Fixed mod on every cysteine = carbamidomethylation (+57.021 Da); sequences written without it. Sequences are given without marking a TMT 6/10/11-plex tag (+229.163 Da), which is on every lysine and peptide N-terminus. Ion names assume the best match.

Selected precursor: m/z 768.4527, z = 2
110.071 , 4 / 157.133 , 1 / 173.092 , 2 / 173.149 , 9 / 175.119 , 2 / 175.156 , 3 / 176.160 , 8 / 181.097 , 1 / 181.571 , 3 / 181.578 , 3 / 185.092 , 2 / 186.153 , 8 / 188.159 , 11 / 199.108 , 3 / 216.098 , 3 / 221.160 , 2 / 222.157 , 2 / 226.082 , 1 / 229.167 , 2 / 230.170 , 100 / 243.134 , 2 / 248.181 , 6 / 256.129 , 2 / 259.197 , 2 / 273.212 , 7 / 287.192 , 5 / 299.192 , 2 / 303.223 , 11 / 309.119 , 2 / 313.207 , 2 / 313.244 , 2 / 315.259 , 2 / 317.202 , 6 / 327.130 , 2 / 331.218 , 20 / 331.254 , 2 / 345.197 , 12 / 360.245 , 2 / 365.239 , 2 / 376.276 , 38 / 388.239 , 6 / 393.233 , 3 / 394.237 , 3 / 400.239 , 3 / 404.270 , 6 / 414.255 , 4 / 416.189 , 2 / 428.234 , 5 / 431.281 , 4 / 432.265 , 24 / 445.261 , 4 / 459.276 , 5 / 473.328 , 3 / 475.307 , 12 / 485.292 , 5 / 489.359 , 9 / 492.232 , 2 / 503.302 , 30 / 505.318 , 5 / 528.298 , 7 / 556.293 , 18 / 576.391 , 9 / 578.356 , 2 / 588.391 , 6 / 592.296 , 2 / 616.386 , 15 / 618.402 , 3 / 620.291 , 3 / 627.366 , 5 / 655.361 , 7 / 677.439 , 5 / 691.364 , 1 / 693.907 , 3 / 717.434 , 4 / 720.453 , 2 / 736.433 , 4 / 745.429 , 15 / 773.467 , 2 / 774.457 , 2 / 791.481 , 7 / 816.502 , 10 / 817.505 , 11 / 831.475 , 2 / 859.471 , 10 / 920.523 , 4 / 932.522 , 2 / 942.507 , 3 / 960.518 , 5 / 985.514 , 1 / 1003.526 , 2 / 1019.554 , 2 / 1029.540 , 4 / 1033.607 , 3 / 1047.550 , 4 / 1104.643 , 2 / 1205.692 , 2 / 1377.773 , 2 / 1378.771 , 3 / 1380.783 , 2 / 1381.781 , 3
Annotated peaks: 230.170 cleaved tag, 303.223 a1+, 331.218 b1+, 376.276 y1+, 404.270 a2+, 414.255 b2-H2O+, 432.265 b2+, 475.307 a3+, 485.292 b3-H2O+, 489.359 y2+, 503.302 b3+, 576.391 y3+, 588.391 a4+, 616.386 b4+, 677.439 y4+, 717.434 a5+, 745.429 b5+, 773.467 y5-H2O+, 774.457 y5-NH3+, 791.481 y5+, 831.475 a6+, 859.471 b6+, 920.523 y6+, 932.522 a7+, 942.507 b7-H2O+, 960.518 b7+, 1019.554 a8+, 1029.540 b8-H2O+, 1033.607 y7+, 1047.550 b8+, 1104.643 y8+, 1205.692 y9+
What it could be:
1) TTALENTSIK | 99%
Modified residues: only the fixed ones
Measured neutral mass: 1534.891 Da
Order not shown by the fragments: none

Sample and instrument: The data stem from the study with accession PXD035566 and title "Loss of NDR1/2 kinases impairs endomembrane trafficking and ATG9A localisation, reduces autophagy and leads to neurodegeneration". In terms of species, the sample is from Mus musculus. Experimental condition: strain: C57BL/6J background; material: hippocampus; time: postnatal day 20; extract: total proteome (phospho-enrichment flow-through), high-pH reversed-phase fraction; tmt mix: 5 control and 5 Ndr1/2 double knockout hippocampi; fraction: high-pH fraction 4. Digestion was done with trypsin. Which instrument and fragmentation? Orbitrap Eclipse and HCD.